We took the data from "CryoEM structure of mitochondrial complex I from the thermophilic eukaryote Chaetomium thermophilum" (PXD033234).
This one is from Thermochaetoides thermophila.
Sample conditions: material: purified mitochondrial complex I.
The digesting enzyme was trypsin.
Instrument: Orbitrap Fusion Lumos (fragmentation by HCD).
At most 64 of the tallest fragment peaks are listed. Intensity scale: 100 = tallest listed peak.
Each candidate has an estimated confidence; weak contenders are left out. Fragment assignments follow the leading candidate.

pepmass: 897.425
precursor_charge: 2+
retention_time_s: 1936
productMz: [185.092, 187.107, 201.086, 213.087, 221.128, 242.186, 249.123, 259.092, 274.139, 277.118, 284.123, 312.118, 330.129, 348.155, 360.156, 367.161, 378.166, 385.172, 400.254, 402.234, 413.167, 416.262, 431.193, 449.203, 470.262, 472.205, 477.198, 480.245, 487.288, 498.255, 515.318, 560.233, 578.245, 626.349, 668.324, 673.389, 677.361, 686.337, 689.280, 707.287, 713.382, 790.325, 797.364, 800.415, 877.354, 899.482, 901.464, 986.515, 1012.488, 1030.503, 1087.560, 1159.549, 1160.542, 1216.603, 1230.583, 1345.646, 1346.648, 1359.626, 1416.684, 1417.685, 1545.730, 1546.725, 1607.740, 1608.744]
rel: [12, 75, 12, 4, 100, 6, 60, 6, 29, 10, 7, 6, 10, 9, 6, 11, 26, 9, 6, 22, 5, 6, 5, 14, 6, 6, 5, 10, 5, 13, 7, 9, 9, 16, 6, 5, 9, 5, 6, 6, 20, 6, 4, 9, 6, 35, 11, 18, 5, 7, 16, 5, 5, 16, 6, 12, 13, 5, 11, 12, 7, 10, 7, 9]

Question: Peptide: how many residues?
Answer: Residues: 17.

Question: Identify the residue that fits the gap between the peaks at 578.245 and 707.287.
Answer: A difference of 129.042 is observed; it matches glutamate (E), residue mass 129.043.

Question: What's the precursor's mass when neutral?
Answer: A neutral mass of 1792.835 Da follows from (m/z − 1.00728) × 2.

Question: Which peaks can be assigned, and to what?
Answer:
| m/z | ion |
|---|---|
| 187.107 | y2 |
| 274.139 | y3 |
| 402.234 | y4 |
| 515.318 | y5 |
| 673.389 | y7 |
| 899.482 | y9 |
| 986.515 | y10 |
| 1087.560 | y11 |
| 1216.603 | y12 |
| 1345.646 | y13 |
| 1416.684 | y14 |
| 1545.730 | y15 |
| 249.123 | b2 |
| 378.166 | b3 |
| 449.203 | b4 |
| 578.245 | b5 |
| 707.287 | b6 |
| 1607.740 | b15 |
| 360.156 | b3-H2O |
| 431.193 | b4-H2O |
| 560.233 | b5-H2O |
| 689.280 | b6-H2O |
| 790.325 | b7-H2O |
| 877.354 | b8-H2O |
| 221.128 | a2 |
| 185.092 | int(SP) |
| 201.086 | int(EA) |
| 242.186 | int(IK) |
| 259.092 | int(EE) |
| 277.118 | int(FE) |
| 284.123 | int(PEG) |
| 312.118 | int(EAE-H2O) |
| 330.129 | int(EAE) |
| 348.155 | int(FEA) |
| 385.172 | int(PEGT) |
| 400.254 | int(GTIK) |
| 477.198 | int(FEAE) |
| 498.255 | int(PEGTI) |
| 626.349 | int(PEGTIK) |
| 1346.648 | y13 isotope |
| 1417.685 | y14 isotope |
| 1546.725 | y15 isotope |
| 1608.744 | b15 isotope |

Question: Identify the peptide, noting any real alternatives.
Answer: TFEAEETSPEGTIKSPA
How sure: near certain
Runners-up: none

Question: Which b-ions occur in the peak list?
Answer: b2, b3, b4, b5, b6 and b15.

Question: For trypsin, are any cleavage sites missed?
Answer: Missed cleavages: 1; C-terminal to K14.

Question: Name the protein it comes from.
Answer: Putative mitochondrial chaperone protein (CTHT_0056430, G0SC96, Chaetomium thermophilum), residues 503 to 519.